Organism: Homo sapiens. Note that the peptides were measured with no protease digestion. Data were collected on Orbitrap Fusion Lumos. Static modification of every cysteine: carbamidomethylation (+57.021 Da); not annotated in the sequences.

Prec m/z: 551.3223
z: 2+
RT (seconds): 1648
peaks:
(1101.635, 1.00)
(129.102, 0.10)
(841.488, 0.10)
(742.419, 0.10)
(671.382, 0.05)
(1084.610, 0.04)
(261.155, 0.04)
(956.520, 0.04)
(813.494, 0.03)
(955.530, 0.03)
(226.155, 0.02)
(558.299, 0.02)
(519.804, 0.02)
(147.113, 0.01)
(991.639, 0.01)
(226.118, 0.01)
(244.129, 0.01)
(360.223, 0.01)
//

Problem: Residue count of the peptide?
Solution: 10 residues in total.

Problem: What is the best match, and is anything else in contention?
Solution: RTATQLAVNK [secure]

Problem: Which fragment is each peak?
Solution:
* 147.113 = y1
* 261.155 = y2
* 360.223 = y3
* 558.299 = b5
* 671.382 = b6
* 742.419 = b7
* 841.488 = b8
* 955.530 = b9
* 129.102 = y1-H2O
* 244.129 = y2-NH3
* 813.494 = a8
* 1101.635 = precursor